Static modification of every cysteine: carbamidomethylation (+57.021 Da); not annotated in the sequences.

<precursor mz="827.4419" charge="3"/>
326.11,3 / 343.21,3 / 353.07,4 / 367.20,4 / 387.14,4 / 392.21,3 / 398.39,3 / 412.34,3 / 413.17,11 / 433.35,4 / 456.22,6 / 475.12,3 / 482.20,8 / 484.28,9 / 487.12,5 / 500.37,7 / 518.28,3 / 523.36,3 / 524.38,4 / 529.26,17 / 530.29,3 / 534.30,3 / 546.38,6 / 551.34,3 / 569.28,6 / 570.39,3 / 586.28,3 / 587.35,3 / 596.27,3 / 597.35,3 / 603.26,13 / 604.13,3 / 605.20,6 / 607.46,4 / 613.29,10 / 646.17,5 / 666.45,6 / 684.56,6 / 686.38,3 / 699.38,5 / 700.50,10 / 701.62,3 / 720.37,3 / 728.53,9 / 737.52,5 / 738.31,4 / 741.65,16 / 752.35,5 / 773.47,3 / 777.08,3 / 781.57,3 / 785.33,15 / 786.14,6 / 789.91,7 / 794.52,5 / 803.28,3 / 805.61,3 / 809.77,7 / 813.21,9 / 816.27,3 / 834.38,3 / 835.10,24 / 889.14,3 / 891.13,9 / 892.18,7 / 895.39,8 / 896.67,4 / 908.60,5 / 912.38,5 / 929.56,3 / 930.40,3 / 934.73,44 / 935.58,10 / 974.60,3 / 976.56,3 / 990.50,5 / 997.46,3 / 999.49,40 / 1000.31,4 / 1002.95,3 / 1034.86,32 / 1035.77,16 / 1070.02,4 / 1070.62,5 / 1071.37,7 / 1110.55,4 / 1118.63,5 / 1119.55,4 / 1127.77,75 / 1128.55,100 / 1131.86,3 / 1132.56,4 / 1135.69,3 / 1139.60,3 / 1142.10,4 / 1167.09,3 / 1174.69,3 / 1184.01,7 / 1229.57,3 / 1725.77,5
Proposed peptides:
1. LIN[+0.9840]AAESIVSDSLTGLASAHPGSIR: 0.75
2. something else: 0.25
Precursor neutral mass: 2479.304 Da
Fragment assignments: b4 = 413.17; b5 = 484.28; y5 = 529.26; y5 isotope = 530.29; b6-NH3 = 596.27; b6 = 613.29; b7 = 700.50; b7 isotope = 701.62; y7-NH3 = 720.37; y15++ = 741.65; y16++ or a8 = 785.33; b8 = 813.21; y17++ = 834.38; y18++ = 891.13; y9 = 895.39; b9 = 912.38; y19++ = 934.73; b20++ = 976.56; b10 = 999.49; b10 isotope = 1000.31; y21++ = 1034.86; y22++ = 1070.02; y23++ = 1127.77

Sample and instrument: Sample source (organism): Cutibacterium granulosum DSM 20700. Proteins were digested with trypsin. The instrument in this experiment was Orbitrap Fusion Lumos; ions were fragmented by CID. Fragments were measured at unit resolution, so match them within 0.5 m/z.